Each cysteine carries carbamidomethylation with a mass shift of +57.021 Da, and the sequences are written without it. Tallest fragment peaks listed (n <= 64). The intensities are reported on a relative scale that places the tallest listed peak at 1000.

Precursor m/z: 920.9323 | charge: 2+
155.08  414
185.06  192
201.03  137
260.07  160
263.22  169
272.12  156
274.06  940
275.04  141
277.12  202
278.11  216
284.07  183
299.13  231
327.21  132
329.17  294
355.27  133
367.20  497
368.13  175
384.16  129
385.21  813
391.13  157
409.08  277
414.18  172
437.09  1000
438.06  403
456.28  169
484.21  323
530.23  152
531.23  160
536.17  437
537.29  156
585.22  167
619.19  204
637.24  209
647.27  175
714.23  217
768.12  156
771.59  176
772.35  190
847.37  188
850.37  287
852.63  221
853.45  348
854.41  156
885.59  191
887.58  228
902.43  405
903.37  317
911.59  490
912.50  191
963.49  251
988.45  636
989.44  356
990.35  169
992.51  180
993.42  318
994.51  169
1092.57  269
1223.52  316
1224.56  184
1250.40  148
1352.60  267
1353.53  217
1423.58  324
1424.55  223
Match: ASMQAEMELK(+8.01)EEEAAR(+10.01)
Reliability: 99%
PTMs: a heavy SILAC label on K10 and a heavy SILAC label on R16
Elemental formula: C61[13C]12H123N15[15N]6O29S2
Precursor error: +2.1 ppm
Share of listed intensity explained: 23%
Bonds covered: 12 of 15
Protein: Differentially expressed in FDCP 6 homolog (DEF6, Q9H4E7)
Interpreted peaks:
155.08  414 [unassigned]
185.06  192 [y1]
201.03  137 [unassigned]
260.07  160 [unassigned]
263.22  169 [unassigned]
272.12  156 [b3-H2O]
274.06  940 [unassigned]
275.04  141 [unassigned]
277.12  202 [unassigned]
278.11  216 [unassigned]
284.07  183 [unassigned]
299.13  231 [unassigned]
327.21  132 [y3]
329.17  294 [unassigned]
355.27  133 [unassigned]
367.20  497 [unassigned]
368.13  175 [unassigned]
384.16  129 [unassigned]
385.21  813 [unassigned]
391.13  157 [unassigned]
409.08  277 [unassigned]
414.18  172 [unassigned]
437.09  1000 [unassigned]
438.06  403 [unassigned]
456.28  169 [y4]
484.21  323 [unassigned]
530.23  152 [unassigned]
531.23  160 [unassigned]
536.17  437 [unassigned]
537.29  156 [unassigned]
585.22  167 [y5]
619.19  204 [unassigned]
637.24  209 [unassigned]
647.27  175 [unassigned]
714.23  217 [y6]
768.12  156 [unassigned]
771.59  176 [unassigned]
772.35  190 [unassigned]
847.37  188 [unassigned]
850.37  287 [y7]
852.63  221 [unassigned]
853.45  348 [unassigned]
854.41  156 [unassigned]
885.59  191 [y15²⁺]
887.58  228 [unassigned]
902.43  405 [unassigned]
903.37  317 [unassigned]
911.59  490 [precursor-H2O²⁺]
912.50  191 [unassigned]
963.49  251 [y8]
988.45  636 [unassigned]
989.44  356 [unassigned]
990.35  169 [unassigned]
992.51  180 [unassigned]
993.42  318 [unassigned]
994.51  169 [unassigned]
1092.57  269 [y9]
1223.52  316 [y10]
1224.56  184 [y10 M+1]
1250.40  148 [unassigned]
1352.60  267 [y11]
1353.53  217 [y11 M+1]
1423.58  324 [y12]
1424.55  223 [y12 M+1]

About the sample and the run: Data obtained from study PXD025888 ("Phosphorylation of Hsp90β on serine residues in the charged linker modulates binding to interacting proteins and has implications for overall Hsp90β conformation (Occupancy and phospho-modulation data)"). Species of origin: Homo sapiens. Spectrometer: Orbitrap Fusion. Low-resolution MS/MS; allow 0.5 m/z on fragment masses.